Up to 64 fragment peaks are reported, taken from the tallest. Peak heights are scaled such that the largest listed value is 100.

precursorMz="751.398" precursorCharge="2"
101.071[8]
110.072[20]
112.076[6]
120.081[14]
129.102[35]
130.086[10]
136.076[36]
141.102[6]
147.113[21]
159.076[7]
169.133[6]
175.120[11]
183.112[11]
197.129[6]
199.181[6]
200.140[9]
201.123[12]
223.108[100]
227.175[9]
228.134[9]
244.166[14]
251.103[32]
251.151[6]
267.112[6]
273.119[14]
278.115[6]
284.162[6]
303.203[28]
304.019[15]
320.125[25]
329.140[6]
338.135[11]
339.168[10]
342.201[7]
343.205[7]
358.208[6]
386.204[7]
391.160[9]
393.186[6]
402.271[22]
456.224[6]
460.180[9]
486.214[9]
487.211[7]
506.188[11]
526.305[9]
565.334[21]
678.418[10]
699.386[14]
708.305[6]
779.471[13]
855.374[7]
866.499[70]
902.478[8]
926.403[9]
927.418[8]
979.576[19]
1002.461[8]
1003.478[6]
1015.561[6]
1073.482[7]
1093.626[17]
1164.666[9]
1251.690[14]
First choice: SYSANISTLYVGVK, probability 0.99
Modifications: none
Formula: C68H108N16O22
Bonds covered: 11 of 13
Precursor neutral mass: 1500.781 Da
Ions assigned:
y1-H2O	129.10
y1-NH3	130.09
Imm-Y	136.08
y1	147.11
int. SA	159.08
int. IS-H2O	183.11
int. NI-CO	200.14
int. IS	201.12
a2	223.11
int. NI	228.13
b2	251.10
int. SAN	273.12
y3	303.20
b3-H2O	320.13
b3	338.14
int. SANI	386.20
b4-H2O	391.16
y4	402.27
b5-NH3	506.19
y5	565.33
y6	678.42
y7	779.47
y8	866.50
y9	979.58
y10	1093.63
y11	1164.67
y12	1251.69

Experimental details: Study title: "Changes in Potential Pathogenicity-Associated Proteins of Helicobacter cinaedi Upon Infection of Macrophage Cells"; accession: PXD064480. Sample: Helicobacter cinaedi CCUG 18818 = ATCC BAA-847. The protein sample was treated with trypsin for digestion. Recorded on Q Exactive HF.